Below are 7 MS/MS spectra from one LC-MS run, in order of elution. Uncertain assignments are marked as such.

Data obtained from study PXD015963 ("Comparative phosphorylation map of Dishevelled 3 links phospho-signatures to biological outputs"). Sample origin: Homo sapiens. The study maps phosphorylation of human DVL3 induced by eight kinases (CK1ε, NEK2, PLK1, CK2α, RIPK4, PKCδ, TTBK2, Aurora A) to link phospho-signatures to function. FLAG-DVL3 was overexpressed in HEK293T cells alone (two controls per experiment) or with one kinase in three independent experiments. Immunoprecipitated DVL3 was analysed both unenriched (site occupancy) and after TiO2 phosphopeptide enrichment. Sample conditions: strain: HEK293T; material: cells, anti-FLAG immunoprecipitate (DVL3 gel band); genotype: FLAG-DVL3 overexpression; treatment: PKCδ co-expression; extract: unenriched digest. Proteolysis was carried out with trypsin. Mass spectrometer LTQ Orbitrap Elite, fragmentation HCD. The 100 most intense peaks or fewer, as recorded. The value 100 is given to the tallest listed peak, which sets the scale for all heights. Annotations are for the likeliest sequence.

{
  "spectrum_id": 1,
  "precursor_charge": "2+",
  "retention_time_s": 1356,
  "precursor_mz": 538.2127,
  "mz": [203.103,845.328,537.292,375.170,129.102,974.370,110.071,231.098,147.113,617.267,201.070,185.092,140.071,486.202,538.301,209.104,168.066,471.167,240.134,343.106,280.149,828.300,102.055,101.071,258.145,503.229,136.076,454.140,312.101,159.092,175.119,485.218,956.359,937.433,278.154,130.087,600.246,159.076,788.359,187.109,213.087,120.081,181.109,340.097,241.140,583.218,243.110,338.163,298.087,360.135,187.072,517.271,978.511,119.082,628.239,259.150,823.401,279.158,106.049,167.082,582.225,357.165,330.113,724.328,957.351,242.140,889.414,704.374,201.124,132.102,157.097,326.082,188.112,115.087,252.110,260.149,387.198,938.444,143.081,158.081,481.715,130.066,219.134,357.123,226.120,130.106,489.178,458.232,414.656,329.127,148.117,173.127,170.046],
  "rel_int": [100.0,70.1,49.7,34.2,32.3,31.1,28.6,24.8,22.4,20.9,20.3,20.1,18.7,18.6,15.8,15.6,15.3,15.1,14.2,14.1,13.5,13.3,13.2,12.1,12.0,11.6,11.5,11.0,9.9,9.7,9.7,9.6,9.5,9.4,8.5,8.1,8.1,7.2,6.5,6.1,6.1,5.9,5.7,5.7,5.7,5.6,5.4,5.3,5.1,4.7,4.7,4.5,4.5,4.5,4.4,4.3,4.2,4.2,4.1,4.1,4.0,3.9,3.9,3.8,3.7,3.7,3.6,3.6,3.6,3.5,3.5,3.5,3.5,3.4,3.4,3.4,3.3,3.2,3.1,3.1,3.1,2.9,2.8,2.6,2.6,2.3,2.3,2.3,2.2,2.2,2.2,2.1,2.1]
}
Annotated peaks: {"147.113": "y1", "375.170": "y2", "503.229": "y3", "617.267": "y4", "845.328": "y5", "974.370": "y6", "231.098": "b2", "129.102": "y1-H2O", "130.087": "y1-NH3", "485.218": "y3-H2O", "486.202": "y3-NH3", "600.246": "y4-NH3", "828.300": "y5-NH3", "414.656": "y5-NH3^2", "956.359": "y6-H2O", "957.351": "y6-NH3", "213.087": "b2-H2O", "203.103": "a2", "243.110": "internal NQ", "329.127": "internal QC[+125.0477]-CO", "343.106": "internal C[+125.0477]N", "357.123": "internal QC[+125.0477]", "471.167": "internal C[+125.0477]NQ", "101.071": "imm(Q)", "102.055": "imm(E)", "130.106": "y1-H2O M+1", "148.117": "y1 M+1"}
Top candidate: TEC[+125.0477]NQC[+125.0477]K
How sure: high
Neutral mass: 1074.411 Da

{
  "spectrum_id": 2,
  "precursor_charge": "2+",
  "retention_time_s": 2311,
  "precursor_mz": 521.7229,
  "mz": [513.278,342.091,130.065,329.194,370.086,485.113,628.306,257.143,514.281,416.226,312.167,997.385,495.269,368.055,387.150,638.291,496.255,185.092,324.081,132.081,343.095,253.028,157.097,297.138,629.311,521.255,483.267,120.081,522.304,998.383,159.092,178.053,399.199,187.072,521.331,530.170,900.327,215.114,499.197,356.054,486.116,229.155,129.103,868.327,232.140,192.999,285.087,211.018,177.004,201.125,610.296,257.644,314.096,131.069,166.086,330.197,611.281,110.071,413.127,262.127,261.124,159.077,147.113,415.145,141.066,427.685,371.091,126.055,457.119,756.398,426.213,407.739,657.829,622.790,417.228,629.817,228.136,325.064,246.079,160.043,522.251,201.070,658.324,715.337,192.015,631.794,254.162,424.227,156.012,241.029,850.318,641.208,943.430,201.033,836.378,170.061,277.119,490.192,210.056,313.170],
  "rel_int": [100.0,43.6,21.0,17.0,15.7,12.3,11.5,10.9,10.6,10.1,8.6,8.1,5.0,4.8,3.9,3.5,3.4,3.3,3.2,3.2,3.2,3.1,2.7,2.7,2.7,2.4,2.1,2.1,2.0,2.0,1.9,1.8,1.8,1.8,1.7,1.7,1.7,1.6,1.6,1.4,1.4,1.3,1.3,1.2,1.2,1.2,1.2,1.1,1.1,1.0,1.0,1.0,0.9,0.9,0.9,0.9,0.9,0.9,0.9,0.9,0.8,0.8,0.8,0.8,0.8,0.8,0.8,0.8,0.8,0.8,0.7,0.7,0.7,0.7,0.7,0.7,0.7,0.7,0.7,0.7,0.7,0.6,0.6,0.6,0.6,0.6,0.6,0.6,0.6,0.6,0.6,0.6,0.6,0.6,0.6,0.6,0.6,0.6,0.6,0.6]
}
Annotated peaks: {"232.140": "y2", "329.194": "y3", "416.226": "y4", "513.278": "y5", "257.143": "y5^2", "628.306": "y6", "415.145": "b2", "530.170": "b3", "215.114": "y2-NH3", "312.167": "y3-NH3", "399.199": "y4-NH3", "495.269": "y5-H2O", "496.255": "y5-NH3", "610.296": "y6-H2O", "611.281": "y6-NH3", "201.070": "a1", "387.150": "a2", "157.097": "internal PS-CO", "185.092": "internal PS", "254.162": "internal PR", "159.092": "imm(W)", "257.644": "y5^2 M+1", "313.170": "y3-NH3 M+1", "330.197": "y3 M+1", "417.228": "y4 M+1", "514.281": "y5 M+1", "629.311": "y6 M+1"}
Top candidate: C[+125.0477]WDPSPRG
How sure: high
Neutral mass: 1041.431 Da

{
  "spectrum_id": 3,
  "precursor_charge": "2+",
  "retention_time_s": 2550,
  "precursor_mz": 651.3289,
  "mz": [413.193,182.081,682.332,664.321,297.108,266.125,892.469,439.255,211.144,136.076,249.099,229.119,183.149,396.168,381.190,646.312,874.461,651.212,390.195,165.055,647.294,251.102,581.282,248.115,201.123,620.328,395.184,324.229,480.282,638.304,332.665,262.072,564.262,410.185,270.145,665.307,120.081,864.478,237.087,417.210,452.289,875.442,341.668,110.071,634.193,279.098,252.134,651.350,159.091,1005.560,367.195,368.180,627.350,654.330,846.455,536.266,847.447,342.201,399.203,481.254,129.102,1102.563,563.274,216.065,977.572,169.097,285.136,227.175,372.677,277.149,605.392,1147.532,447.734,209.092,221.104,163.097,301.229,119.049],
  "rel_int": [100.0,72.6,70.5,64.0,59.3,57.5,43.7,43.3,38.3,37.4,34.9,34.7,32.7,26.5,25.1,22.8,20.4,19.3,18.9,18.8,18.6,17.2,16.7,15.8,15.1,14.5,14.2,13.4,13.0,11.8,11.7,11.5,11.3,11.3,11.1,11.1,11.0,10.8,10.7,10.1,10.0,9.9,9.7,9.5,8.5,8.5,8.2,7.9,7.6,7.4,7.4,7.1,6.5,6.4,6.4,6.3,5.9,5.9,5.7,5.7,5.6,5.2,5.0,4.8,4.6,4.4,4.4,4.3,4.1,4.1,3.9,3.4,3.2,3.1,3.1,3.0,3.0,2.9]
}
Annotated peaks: {"182.081": "y1", "297.108": "y2", "620.328": "y5", "266.125": "b2", "413.193": "b3", "581.282": "b5", "682.332": "b6", "341.668": "b6^2", "390.195": "b7^2", "892.469": "b8", "1005.560": "b9", "279.098": "y2-H2O", "248.115": "b2-H2O", "249.099": "b2-NH3", "395.184": "b3-H2O", "396.168": "b3-NH3", "563.274": "b5-H2O", "564.262": "b5-NH3", "664.321": "b6-H2O", "665.307": "b6-NH3", "332.665": "b6-H2O^2", "381.190": "b7-H2O^2", "874.461": "b8-H2O", "875.442": "b8-NH3", "1102.563": "b10-H2O", "864.478": "a8", "169.097": "internal PA", "183.149": "internal PL-CO", "201.123": "internal LD-CO", "211.144": "internal PL", "227.175": "internal LL", "229.119": "internal LD", "252.134": "internal PAT-H2O", "270.145": "internal PAT", "285.136": "internal HF", "324.229": "internal PLL", "342.201": "internal LLD", "367.195": "internal PATP", "417.210": "internal FPAT", "439.255": "internal PLLD", "480.282": "internal PATPL", "110.071": "imm(H)", "120.081": "imm(F)", "136.076": "imm(Y)"}
Top candidate: QHFPATPLLDY
How sure: very high
Formula: C62H88N14O17
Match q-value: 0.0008
Neutral mass: 1300.643 Da

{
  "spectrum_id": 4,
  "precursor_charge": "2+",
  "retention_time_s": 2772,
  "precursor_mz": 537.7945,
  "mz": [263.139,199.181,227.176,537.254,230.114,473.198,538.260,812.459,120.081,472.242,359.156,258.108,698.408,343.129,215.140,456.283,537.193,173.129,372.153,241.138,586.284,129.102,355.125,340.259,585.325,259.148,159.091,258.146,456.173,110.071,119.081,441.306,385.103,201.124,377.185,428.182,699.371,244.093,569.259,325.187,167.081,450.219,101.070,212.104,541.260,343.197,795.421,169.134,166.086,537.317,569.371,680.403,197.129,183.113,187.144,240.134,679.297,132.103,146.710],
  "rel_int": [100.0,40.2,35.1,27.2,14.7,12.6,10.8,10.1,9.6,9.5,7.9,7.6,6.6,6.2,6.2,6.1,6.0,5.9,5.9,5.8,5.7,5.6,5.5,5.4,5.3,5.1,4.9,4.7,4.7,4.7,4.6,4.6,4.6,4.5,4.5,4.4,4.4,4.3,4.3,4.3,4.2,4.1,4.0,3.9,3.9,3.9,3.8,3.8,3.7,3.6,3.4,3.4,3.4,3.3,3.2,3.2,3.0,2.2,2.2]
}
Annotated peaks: {"166.086": "y1", "263.139": "y2", "377.185": "y3", "227.176": "b2", "340.259": "b3", "441.306": "b4", "569.371": "b5", "698.408": "b6", "812.459": "b7", "680.403": "b6-H2O", "795.421": "b7-NH3", "199.181": "a2", "187.144": "internal LT-CO", "197.129": "internal LT-H2O", "212.104": "internal NP", "215.140": "internal LT", "230.114": "internal TQ", "244.093": "internal EN", "258.108": "internal QE", "325.187": "internal LTQ-H2O", "343.197": "internal LTQ", "359.156": "internal TQE", "372.153": "internal QEN", "456.283": "internal LLTQ", "472.242": "internal LTQE", "473.198": "internal TQEN", "101.070": "imm(Q)", "120.081": "imm(F)"}
Top candidate: ILLTQENPF
How sure: very high
Formula: C50H79N11O15
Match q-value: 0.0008
Neutral mass: 1073.574 Da

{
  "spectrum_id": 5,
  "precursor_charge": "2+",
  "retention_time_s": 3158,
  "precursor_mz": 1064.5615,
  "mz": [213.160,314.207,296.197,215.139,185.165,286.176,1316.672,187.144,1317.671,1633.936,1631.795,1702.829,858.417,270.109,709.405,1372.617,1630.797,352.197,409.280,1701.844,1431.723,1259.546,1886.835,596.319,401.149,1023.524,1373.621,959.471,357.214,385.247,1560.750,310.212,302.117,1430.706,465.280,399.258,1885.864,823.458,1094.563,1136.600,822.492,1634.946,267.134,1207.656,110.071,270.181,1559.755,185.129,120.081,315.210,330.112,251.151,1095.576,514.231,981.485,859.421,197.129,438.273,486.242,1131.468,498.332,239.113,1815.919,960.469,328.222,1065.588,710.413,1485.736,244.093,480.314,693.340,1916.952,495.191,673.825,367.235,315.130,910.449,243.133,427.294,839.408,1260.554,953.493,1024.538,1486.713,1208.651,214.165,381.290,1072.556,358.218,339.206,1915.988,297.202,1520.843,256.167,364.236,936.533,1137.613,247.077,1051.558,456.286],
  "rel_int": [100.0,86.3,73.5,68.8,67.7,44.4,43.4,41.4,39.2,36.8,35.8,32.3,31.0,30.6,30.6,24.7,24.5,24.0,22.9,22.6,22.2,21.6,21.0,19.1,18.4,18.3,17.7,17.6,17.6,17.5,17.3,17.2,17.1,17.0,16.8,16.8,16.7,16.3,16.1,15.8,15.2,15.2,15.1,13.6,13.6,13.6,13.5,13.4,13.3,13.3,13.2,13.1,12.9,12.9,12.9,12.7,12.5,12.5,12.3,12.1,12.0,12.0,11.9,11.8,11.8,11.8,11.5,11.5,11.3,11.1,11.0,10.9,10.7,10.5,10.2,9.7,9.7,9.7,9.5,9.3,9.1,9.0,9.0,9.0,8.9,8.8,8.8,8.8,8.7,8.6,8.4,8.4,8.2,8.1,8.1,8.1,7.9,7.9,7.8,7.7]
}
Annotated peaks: {"267.134": "y2", "495.191": "y3", "858.417": "y6", "959.471": "y7", "1072.556": "y8", "1316.672": "y10", "1430.706": "y11", "1559.755": "y12", "1630.797": "y13", "1701.844": "y14", "1915.988": "y16", "213.160": "b2", "314.207": "b3", "427.294": "b4", "498.332": "b5", "1520.843": "b14", "1633.936": "b15", "296.197": "b3-H2O", "409.280": "b4-H2O", "480.314": "b5-H2O", "185.165": "a2", "256.167": "internal LAA", "286.176": "internal TLA", "310.212": "internal LTL-H2O", "315.130": "internal AEN", "328.222": "internal LTL", "352.197": "internal LTH", "357.214": "internal TLAA", "364.236": "internal HLI", "399.258": "internal LTLA", "465.280": "internal LTHL", "596.319": "internal PFLTH", "709.405": "internal PFLTHL", "110.071": "imm(H)", "120.081": "imm(F)", "214.165": "b2 M+1", "297.202": "b3-H2O M+1", "315.210": "b3 M+1", "358.218": "internal TLAA M+1", "710.413": "internal PFLTHL M+1", "859.421": "y6 M+1", "960.469": "y7 M+1", "1317.671": "y10 M+1", "1560.750": "y12 M+1", "1631.795": "y13 M+1", "1634.946": "b15 M+1"}
Top candidate: VLTLAAENPFLTHLIC[+125.0477]TF
How sure: high
Neutral mass: 2127.108 Da

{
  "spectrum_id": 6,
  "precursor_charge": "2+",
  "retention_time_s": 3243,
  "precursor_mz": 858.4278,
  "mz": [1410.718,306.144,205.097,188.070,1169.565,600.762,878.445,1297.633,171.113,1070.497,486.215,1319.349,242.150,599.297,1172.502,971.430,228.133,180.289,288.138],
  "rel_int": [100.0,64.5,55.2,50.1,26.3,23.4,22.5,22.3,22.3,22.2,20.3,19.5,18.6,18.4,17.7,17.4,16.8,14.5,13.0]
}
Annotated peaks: {"205.097": "y1", "306.144": "y2", "171.113": "b2", "242.150": "b3", "486.215": "b5", "599.297": "b6", "971.430": "b9", "1070.497": "b10", "1169.565": "b11", "1297.633": "b12", "1410.718": "b13", "228.133": "internal VQ"}
Top candidate: GLAEDIENEVVQITW
How sure: very high
Formula: C76H118N18O27
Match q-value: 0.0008
Neutral mass: 1714.841 Da

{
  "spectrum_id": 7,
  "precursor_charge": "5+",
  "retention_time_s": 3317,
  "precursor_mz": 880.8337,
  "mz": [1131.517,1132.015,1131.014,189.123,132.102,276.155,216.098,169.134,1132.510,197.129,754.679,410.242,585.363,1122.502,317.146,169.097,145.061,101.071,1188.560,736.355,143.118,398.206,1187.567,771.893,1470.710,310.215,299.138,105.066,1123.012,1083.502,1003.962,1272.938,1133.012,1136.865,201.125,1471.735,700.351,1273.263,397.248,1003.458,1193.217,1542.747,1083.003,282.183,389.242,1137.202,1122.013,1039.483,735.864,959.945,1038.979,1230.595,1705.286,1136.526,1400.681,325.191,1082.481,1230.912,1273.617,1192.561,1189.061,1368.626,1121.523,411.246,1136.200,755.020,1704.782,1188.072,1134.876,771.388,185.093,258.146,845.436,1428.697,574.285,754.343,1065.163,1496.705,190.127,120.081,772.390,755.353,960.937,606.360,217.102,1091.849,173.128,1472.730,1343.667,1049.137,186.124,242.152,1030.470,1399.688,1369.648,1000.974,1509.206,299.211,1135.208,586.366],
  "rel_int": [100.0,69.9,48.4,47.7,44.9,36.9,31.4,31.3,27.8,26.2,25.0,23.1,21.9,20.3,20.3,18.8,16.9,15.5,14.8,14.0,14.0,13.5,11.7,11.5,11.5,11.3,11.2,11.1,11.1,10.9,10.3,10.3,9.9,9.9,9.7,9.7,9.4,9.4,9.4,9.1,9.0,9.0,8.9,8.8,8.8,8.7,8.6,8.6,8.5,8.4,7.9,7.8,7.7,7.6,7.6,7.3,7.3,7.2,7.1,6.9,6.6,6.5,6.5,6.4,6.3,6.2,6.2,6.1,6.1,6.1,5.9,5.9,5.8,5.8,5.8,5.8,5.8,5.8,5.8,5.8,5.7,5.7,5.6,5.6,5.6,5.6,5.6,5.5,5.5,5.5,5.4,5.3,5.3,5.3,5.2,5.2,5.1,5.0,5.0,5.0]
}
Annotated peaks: -
Top candidate: none found
Neutral mass: 4399.132 Da